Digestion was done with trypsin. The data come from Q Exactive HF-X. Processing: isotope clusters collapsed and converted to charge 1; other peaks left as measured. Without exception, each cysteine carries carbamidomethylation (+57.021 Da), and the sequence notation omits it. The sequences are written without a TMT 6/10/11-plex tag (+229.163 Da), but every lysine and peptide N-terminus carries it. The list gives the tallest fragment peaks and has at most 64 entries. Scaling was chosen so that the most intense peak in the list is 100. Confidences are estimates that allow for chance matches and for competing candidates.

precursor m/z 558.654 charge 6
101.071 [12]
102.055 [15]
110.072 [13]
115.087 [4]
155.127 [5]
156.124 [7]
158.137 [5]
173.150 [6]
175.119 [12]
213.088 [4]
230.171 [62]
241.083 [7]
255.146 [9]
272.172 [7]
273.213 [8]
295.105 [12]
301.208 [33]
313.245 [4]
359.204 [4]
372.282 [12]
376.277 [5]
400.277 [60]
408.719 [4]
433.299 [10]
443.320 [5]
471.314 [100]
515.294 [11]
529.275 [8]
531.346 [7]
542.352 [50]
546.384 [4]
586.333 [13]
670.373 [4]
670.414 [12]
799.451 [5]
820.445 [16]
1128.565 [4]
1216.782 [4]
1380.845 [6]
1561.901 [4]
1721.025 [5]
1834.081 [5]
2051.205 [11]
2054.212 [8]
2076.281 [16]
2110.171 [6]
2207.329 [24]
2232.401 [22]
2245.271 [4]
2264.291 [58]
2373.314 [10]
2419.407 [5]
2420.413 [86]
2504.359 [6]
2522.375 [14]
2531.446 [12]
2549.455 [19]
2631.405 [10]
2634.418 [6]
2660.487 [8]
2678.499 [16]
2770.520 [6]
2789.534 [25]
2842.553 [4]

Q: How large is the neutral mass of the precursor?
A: Computed: 3345.880 Da. Method: (m/z − 1.00728) × 6.

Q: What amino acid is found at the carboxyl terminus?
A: Arginine (R)

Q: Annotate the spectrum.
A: 101.071 imm. Q, 102.055 imm. E, 110.072 imm. H, 175.119 y1, 213.088 internal PD, 230.171 cleaved tag, 255.146 y2-NH3, 272.172 y2, 273.213 a1, 301.208 b1, 359.204 y3, 372.282 a2, 400.277 b2, 443.320 a3, 471.314 b3, 515.294 y5, 542.352 b4, 586.333 y6, 670.414 b5, 799.451 b6, 820.445 y8, 1721.025 y12, 2207.329 y14, 2419.407 y16, 2531.446 y17-NH3, 2660.487 y18-NH3

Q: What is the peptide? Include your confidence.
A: AVAAQEEPDKEGKEKPHAGVSPR
Confidence: 99%

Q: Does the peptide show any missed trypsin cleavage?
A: The count is 2, after K10 and K13.

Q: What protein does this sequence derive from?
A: Lysine-specific demethylase 9 (RSBN1, Q5VWQ0), residues 61 to 83.